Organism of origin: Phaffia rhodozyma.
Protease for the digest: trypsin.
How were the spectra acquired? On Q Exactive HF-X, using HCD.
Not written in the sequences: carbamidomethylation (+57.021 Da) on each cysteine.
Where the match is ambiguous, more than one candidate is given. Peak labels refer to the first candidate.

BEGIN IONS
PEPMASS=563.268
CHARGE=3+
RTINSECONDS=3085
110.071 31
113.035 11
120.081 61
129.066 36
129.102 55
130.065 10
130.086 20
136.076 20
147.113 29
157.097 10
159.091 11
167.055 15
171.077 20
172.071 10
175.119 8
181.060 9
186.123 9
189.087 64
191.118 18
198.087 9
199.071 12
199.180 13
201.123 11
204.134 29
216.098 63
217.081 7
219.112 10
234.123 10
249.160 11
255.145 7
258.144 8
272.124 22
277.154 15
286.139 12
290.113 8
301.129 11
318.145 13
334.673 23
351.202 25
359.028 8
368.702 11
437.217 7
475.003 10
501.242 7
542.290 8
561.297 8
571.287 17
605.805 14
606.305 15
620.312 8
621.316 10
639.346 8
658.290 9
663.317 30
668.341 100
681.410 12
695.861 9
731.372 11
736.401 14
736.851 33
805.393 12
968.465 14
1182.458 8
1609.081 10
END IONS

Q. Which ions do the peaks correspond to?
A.
y1: 147.113
y2: 204.134
y3: 351.202
y5: 571.287
y6: 668.341
y6 2+: 334.673
y7: 805.393
y8: 968.465
y9 2+: 605.805
y10 2+: 663.317
y11 2+: 736.851
b2: 216.098
y1-H2O: 129.102
y1-NH3: 130.086
y2-H2O: 186.123
b2-H2O: 198.087
b2-NH3: 199.071
internal YH: 301.129
internal PGY: 318.145
internal DK(+114.04)YH: 658.290
H immonium: 110.071
F immonium: 120.081
Y immonium: 136.076
y9 2+ iso1: 606.305

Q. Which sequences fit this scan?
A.
#1 TNFDK(+114.04)YHPGYFGK 0.99

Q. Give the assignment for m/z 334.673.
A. The ion at m/z 334.673 is y6 2+, corresponding to the last 6 residues (PGYFGK), charge 2+.

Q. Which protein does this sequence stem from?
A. 60s ribosomal protein l28 (A0A0F7SY71), residues 43 to 55.

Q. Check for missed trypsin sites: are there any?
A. None present.